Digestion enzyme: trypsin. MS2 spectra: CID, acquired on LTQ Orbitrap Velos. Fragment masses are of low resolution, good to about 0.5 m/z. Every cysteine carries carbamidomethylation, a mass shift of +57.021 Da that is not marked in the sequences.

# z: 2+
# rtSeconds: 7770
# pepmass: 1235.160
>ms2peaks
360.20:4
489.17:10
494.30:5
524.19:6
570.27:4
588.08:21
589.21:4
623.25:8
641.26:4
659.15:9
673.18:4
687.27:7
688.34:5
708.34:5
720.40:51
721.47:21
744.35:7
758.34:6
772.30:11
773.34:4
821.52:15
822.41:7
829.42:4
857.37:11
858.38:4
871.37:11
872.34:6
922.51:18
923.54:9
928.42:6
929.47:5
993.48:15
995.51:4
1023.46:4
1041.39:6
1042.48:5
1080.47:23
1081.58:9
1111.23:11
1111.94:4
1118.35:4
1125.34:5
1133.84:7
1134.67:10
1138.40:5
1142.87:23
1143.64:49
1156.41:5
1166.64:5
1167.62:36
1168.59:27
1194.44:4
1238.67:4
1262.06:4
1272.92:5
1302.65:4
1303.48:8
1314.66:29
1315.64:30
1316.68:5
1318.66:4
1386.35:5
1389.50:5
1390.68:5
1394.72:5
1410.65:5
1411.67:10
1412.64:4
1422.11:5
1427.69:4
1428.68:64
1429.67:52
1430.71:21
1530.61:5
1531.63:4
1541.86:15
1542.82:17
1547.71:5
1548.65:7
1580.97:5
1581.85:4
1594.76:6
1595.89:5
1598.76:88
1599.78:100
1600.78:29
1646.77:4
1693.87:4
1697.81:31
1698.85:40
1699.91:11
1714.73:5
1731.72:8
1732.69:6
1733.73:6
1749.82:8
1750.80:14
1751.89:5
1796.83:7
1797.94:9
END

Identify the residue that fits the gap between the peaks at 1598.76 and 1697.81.
Delta = 99.05; match: valine (V) (residue mass 99.07).

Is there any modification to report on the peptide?
Yes, the peptide bears oxidation on M5 and a heavy SILAC label on K23.

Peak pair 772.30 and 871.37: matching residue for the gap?
Gap: 99.07 | Match: valine (V) | Residue mass: 99.07

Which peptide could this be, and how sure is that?
1. ALPDM(ox)EVVGLNFSSATTPELLLK(+8) | 99%

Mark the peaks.
y4 = 494.30 | y5 = 623.25 | b6 = 673.18 | y6 = 720.40 | y6 isotope = 721.47 | a7 = 744.35 | b7 = 772.30 | b7 isotope = 773.34 | y7 = 821.52 | y7 isotope = 822.41 | b8 = 871.37 | b8 isotope = 872.34 | y8 = 922.51 | y8 isotope = 923.54 | b9 = 928.42 | y9 = 993.48 | b10-H2O = 1023.46 | b10 = 1041.39 | y10 = 1080.47 | y10 isotope = 1081.58 | b11-NH3 = 1138.40 | y11 = 1167.62 | y11 isotope = 1168.59 | b12 = 1302.65 | y12 = 1314.66 | y12 isotope = 1315.64 | b13 = 1389.50 | b13 isotope = 1390.68 | y13-H2O = 1410.65 | y13-NH3 = 1411.67 | y13-NH3 isotope = 1412.64 | y13 = 1428.68 | y13 isotope = 1429.67 | b15-NH3 = 1530.61 | b15-NH3 isotope = 1531.63 | y14 = 1541.86 | y14 isotope = 1542.82 | b15 = 1547.71 | y15 = 1598.76 | y15 isotope = 1599.78 | y16 = 1697.81 | y16 isotope = 1698.85 | b17-H2O = 1731.72 | b17 = 1749.82 | y17 = 1796.83 | y17 isotope = 1797.94

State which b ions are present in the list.
b6, b7, b8, b9, b10, b12, b13, b15 and b17.

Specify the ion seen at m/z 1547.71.
m/z 1547.71 is b15: the first 15 residues (ALPDMEVVGLNFSSA), charge 1+.

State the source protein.
Cytoplasmic dynein 1 heavy chain 1 (DYNC1H1, Q14204), residues 2611 to 2633.

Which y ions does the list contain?
y4, y5, y6, y7, y8, y9, y10, y11, y12, y13, y14, y15, y16 and y17.